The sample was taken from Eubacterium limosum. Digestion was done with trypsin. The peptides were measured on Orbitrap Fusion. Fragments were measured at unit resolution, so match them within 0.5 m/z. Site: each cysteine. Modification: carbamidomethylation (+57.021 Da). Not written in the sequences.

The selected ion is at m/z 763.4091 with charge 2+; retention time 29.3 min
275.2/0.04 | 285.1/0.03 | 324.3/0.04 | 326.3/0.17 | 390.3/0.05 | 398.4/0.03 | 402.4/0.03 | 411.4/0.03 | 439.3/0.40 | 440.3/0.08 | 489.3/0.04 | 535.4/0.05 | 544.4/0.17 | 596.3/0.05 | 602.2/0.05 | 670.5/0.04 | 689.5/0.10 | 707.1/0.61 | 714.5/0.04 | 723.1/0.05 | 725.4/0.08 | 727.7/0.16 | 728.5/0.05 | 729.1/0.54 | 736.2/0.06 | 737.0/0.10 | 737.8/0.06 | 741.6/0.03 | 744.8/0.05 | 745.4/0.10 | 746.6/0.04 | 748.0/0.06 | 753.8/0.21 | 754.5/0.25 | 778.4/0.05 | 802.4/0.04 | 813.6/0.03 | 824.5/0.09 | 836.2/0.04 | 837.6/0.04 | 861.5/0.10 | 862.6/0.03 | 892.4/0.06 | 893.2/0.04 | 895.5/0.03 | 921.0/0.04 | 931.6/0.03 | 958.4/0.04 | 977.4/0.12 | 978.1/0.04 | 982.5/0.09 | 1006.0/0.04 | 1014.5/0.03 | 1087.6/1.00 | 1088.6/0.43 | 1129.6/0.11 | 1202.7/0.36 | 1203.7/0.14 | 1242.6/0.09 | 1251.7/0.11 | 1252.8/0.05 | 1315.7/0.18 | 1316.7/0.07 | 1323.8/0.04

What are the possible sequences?
LPIDPETASLVDAGK [confident, 99%]

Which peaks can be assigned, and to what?
275.2 is y3; 390.3 is y4; 489.3 is y5; 689.5 is y7; 861.5 is y9; 1087.6 is y11; 544.4 is y11++; 1202.7 is y12; 1315.7 is y13; 707.1 is y14++; 324.3 is b3; 439.3 is b4; 837.6 is b8; 1251.7 is b12; 411.4 is a4; 754.5 is parent-H2O++; 440.3 is b4 isotope; 862.6 is y9 isotope; 1088.6 is y11 isotope; 1203.7 is y12 isotope; 1252.8 is b12 isotope; 1316.7 is y13 isotope

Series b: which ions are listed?
b3, b4, b8 and b12.

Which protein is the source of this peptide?
Iron-sulfur cluster carrier protein (B2M23_16630, A0AAC9QWX4), residues 245 to 259.

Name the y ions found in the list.
y3, y4, y5, y7, y9, y11, y12, y13 and y14.

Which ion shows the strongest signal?
m/z 1087.6 corresponds to y11, i.e. the last 11 residues (PETASLVDAGK), charge 1+.